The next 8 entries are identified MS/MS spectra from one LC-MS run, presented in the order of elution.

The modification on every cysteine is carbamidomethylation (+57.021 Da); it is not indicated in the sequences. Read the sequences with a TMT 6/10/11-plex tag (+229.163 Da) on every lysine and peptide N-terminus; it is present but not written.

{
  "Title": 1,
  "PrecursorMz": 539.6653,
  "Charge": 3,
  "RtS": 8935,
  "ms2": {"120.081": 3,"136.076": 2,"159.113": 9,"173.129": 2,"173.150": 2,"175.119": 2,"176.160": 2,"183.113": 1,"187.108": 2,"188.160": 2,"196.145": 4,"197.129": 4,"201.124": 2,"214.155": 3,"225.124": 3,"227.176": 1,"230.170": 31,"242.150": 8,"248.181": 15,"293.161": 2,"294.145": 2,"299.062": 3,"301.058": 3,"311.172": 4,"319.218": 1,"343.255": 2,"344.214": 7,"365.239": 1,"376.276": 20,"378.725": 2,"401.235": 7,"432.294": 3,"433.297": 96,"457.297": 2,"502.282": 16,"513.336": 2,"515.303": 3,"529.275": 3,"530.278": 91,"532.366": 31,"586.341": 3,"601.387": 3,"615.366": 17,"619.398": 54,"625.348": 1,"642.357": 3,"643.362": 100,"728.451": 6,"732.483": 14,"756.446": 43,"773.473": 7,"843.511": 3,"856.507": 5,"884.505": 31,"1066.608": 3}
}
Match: NGEILQISVGK isolated at M+1 (99%)
Peak annotations:
159.113,internal-SV-28
173.129,internal-IS-28
183.113,internal-IS-18
187.108,internal-SV
201.124,internal-IS
214.155,internal-LQ-28
227.176,internal-IL
230.170,tag ion
242.150,internal-LQ
344.214,b1
376.276,y1
401.235,b2
433.297,y2
502.282,a3
530.278,b3
532.366,y3
601.387,y4-18
615.366,a4
619.398,y4
625.348,b4-18
643.362,b4
728.451,a5
732.483,y5
756.446,b5
843.511,y6-17
856.507,a6
884.505,b6
1066.608,b8-18

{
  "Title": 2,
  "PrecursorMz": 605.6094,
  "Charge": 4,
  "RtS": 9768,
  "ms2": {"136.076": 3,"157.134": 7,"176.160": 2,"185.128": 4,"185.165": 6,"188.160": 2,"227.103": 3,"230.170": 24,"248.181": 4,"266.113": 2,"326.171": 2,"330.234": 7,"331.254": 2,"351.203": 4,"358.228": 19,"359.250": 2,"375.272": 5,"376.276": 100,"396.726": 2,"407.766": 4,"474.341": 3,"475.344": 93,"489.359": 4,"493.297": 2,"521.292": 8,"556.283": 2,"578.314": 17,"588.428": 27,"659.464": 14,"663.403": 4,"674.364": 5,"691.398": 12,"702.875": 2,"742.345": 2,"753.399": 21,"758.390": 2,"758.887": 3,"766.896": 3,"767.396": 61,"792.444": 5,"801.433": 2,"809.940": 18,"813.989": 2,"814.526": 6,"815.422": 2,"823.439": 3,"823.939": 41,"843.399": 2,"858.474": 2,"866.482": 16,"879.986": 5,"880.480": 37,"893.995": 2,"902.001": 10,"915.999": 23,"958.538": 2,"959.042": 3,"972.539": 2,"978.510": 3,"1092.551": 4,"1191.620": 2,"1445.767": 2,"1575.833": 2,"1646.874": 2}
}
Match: QYGITGENVRGELLALVK isolated at M+1 (99%)
Peak annotations:
136.076,Imm-Y
157.134,internal-LA-28
185.128,internal-LA
230.170,tag ion
330.234,y4^2+
358.228,b1
359.250,y1-17
376.276,y1
475.344,y2
493.297,a2
521.292,b2
578.314,b3
588.428,y3
659.464,y4
663.403,a4
674.364,b10^2+
691.398,b4
702.875,b11^2+
758.390,b12-18^2+
758.887,b12-17^2+
767.396,b12^2+
792.444,b5
813.989,y13^2+
815.422,b13-17^2+
823.939,b13^2+
880.480,b14^2+
915.999,b15^2+
972.539,b16^2+
978.510,b7
1092.551,b8
1191.620,b9
1646.874,b13

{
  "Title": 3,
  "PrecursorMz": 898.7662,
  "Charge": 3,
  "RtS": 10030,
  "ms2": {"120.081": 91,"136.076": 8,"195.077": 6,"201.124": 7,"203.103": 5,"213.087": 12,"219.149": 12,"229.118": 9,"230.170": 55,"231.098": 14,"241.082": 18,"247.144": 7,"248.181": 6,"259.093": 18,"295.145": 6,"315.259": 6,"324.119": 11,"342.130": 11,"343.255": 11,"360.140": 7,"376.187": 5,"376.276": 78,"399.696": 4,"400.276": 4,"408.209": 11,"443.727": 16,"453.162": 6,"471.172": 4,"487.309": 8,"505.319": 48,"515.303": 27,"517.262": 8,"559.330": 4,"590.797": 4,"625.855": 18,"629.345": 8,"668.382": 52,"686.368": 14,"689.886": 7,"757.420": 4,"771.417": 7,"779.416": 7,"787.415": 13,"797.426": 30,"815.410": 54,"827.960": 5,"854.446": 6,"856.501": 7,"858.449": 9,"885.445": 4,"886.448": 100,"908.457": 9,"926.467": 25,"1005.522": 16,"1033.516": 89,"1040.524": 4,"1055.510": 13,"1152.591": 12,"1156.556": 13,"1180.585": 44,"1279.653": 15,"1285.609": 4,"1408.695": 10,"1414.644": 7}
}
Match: LGDNGEAFFVEETEEEYEK isolated at M+1 (99%)
Peak annotations:
120.081,Imm-F
136.076,Imm-Y
201.124,internal-VE-28
203.103,internal-ET-28
213.087,internal-ET-18
219.149,internal-FV-28
229.118,internal-VE
230.170,tag ion
231.098,internal-ET
241.082,internal-EE-18
247.144,internal-FV
259.093,internal-EE
295.145,internal-FF
315.259,a1
342.130,internal-EET-18
343.255,b1
360.140,internal-EET
376.187,internal-FVE
376.276,y1
400.276,b2
487.309,a3
505.319,y2
515.303,b3
629.345,b4
668.382,y3
686.368,b5
779.416,y4-18
787.415,a6
797.426,y4
815.410,b6
858.449,a7
886.448,b7
908.457,y5-18
926.467,y5
1005.522,a8
1033.516,b8
1055.510,y6
1152.591,a9
1156.556,y7
1180.585,b9
1279.653,b10
1285.609,y8
1408.695,b11
1414.644,y9

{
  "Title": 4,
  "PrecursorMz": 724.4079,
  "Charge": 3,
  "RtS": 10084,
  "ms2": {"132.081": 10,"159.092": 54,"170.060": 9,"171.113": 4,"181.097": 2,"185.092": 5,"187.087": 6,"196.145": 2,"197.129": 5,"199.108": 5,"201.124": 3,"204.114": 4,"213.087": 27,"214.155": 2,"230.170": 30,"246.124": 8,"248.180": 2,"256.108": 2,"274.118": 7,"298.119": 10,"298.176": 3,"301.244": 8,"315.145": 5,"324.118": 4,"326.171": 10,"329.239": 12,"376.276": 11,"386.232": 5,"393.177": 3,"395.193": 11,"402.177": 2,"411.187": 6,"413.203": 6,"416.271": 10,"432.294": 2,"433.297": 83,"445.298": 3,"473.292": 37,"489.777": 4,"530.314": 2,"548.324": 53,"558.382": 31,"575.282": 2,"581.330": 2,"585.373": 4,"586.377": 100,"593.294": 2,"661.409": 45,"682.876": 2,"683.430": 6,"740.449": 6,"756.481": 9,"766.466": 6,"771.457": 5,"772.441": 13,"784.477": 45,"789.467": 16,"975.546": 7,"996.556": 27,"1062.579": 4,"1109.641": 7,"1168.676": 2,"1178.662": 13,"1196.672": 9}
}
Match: VSGLPTPDLSWQLDGK (99%)
Peak annotations:
159.092,Imm-W
171.113,internal-GL
181.097,internal-PT-18
185.092,internal-PD-28
199.108,internal-PT
201.124,internal-LS
213.087,internal-PD
230.170,tag ion
246.124,internal-SW-28
256.108,internal-SW-18
274.118,internal-SW
301.244,a1
315.145,internal-WQ
326.171,internal-PDL
329.239,b1
376.276,y1
386.232,y5-18^2+
402.177,internal-SWQ
411.187,internal-PTPD
413.203,internal-PDLS
416.271,b2
433.297,y2
445.298,a3
473.292,b3
530.314,y3-18
548.324,y3
558.382,a4
586.377,b4
661.409,y4
683.430,b5
756.481,a6
766.466,b6-18
771.457,y5-18
772.441,y5-17
784.477,b6
789.467,y5
975.546,y6
996.556,b8
1062.579,y7
1109.641,b9
1168.676,a10
1178.662,b10-18
1196.672,b10

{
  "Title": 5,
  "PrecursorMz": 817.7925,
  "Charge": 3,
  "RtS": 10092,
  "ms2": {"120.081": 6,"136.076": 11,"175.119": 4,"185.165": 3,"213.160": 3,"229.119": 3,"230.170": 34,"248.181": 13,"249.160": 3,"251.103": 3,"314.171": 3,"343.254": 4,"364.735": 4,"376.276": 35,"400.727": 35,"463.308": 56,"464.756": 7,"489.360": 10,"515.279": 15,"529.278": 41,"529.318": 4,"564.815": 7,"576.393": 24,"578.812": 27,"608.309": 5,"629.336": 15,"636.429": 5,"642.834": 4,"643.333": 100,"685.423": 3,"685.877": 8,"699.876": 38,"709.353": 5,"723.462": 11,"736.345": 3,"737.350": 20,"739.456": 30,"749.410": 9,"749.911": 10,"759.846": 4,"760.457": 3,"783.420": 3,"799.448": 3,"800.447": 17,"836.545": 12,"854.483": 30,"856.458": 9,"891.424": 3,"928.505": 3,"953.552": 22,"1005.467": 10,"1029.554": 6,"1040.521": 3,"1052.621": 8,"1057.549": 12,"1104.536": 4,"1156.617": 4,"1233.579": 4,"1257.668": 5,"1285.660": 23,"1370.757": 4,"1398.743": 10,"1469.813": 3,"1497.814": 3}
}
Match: LRGEDQEVELVVDYISK isolated at M+1 (99%)
Peak annotations:
136.076,Imm-Y
185.165,internal-LV-28
213.160,internal-LV
229.119,internal-EV
230.170,tag ion
314.171,internal-VVD
343.254,b1
376.276,y1
400.727,b5^2+
463.308,y2
464.756,b6^2+
529.278,b7^2+
576.393,y3
578.812,b8^2+
643.333,b9^2+
685.423,b4
699.876,b10^2+
739.456,y4
749.410,b11^2+
749.911,b11^2+ iso1
783.420,b5-17
800.447,b5
854.483,y5
856.458,b13^2+
928.505,b6
953.552,y6
1029.554,a7
1040.521,b7-17
1052.621,y7
1057.549,b7
1156.617,b8
1257.668,a9
1285.660,b9
1370.757,a10
1398.743,b10
1469.813,a11
1497.814,b11

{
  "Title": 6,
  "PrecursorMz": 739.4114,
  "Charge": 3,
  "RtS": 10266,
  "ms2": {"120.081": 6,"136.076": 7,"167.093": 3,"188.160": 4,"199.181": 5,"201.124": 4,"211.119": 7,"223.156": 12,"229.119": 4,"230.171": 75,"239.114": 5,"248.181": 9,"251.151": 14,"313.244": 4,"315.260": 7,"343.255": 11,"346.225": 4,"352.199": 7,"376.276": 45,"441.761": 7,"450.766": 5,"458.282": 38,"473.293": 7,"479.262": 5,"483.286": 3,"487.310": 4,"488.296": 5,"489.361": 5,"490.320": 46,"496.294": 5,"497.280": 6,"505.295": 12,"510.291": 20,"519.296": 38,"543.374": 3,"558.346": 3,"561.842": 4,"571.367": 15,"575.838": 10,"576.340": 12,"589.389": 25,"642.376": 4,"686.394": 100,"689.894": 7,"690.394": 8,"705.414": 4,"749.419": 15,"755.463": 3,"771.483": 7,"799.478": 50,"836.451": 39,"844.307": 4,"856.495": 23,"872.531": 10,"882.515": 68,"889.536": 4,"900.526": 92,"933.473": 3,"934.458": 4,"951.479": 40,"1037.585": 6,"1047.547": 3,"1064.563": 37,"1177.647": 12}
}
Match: LDIDLTHLIDSCVNK isolated at M+2 (99%)
Peak annotations:
201.124,internal-DI-28
211.119,internal-TH-28
223.156,internal-HL-28
229.119,internal-DI
230.171,tag ion
239.114,internal-TH
251.151,internal-HL
315.260,a1
343.255,b1
352.199,internal-LTH
376.276,y1
458.282,b2
473.293,y2-17
479.262,internal-HLID
490.320,y2
510.291,b7-18^2+
519.296,b7^2+
543.374,a3
571.367,b3
575.838,b8^2+
576.340,b8^2+ iso1
589.389,y3
686.394,b4
689.894,b10^2+
690.394,b10^2+ iso1
749.419,y4
771.483,a5
799.478,b5
836.451,y5
872.531,a6
882.515,b6-18
900.526,b6
933.473,y6-18
934.458,y6-17
951.479,y6
1037.585,b7
1064.563,y7
1177.647,y8

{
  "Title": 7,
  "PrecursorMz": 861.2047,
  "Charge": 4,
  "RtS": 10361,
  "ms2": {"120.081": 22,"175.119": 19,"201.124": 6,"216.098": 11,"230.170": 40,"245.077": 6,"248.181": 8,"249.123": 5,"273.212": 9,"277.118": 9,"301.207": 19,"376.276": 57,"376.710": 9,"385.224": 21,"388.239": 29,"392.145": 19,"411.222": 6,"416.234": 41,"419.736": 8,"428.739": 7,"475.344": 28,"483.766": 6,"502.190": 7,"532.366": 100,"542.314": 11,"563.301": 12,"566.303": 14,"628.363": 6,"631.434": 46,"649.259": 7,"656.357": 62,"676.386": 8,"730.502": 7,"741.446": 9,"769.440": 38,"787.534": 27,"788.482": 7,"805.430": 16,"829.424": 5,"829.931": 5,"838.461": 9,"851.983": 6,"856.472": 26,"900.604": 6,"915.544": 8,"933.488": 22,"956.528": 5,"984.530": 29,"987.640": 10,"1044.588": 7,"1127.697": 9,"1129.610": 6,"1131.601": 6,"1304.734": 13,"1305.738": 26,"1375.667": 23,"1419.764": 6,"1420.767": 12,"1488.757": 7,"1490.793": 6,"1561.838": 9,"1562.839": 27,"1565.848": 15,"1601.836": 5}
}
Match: ASPGNLSQFEDILFGNNDM[Oxidation]SASIGVVGVK isolated at M+1 (85%)
Peak annotations:
120.081,Imm-F
201.124,internal-LS
216.098,internal-SQ
230.170,tag ion
245.077,internal-ED
249.123,internal-FE-28
273.212,a1
277.118,internal-FE
301.207,b1
376.276,y1
388.239,b2
392.145,internal-FED
475.344,y2
532.366,y3
542.314,b4
628.363,a5
631.434,y4
656.357,b5
730.502,y5
741.446,a6
769.440,b6
838.461,b7-18
856.472,b7
900.604,y7
984.530,b8
987.640,y8
1127.697,y10-18
1131.601,b9
1375.667,b11
1488.757,b12
1601.836,b13

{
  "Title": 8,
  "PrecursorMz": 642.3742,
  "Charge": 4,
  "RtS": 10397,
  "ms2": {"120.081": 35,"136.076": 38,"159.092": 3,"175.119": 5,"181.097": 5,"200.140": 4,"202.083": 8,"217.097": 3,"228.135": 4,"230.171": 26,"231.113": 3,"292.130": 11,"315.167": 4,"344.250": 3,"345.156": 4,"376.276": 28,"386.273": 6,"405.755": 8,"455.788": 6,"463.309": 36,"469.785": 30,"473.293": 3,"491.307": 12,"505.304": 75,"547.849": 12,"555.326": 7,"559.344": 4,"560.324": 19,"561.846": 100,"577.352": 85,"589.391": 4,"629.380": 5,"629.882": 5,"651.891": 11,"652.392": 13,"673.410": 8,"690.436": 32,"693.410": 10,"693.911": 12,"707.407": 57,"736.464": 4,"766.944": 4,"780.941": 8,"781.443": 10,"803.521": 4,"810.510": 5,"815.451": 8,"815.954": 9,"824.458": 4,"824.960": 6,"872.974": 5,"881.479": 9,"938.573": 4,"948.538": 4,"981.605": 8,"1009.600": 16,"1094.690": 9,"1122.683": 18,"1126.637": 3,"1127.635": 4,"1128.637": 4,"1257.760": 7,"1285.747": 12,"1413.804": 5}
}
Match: RPVVEQALYQFSNLLNSK isolated at M+2 (99%)
Peak annotations:
120.081,Imm-F
136.076,Imm-Y
200.140,internal-NL-28
202.083,internal-SN
228.135,internal-NL
230.171,tag ion
292.130,internal-YQ
315.167,internal-SNL
376.276,y1
386.273,b1
405.755,b5^2+
463.309,y2
469.785,b6^2+
505.304,b7^2+
559.344,y3-18
560.324,y3-17
561.846,b8^2+
577.352,y3
673.410,y4-17
690.436,y4
707.407,b10^2+
780.941,b11^2+
781.443,b11^2+ iso1
803.521,y5
810.510,b5
815.451,b12-18^2+
815.954,b12-18^2+ iso1
824.458,b12^2+
824.960,b12^2+ iso1
872.974,b13-17^2+
881.479,b13^2+
938.573,b6
981.605,a7
1009.600,b7
1094.690,a8
1122.683,b8
1257.760,a9
1285.747,b9
1413.804,b10

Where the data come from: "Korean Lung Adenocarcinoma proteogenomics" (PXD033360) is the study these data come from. The sample originates from Homo sapiens. Recorded for this sample: material: lung tissue; clinical group: never-smoker lung adenocarcinoma without EGFR or ALK alteration; extract: tryptic peptides, high-pH reversed-phase fraction, global proteome; fraction: 8. The enzyme used for digestion was trypsin. The instrument was Q Exactive, and the fragmentation method was HCD.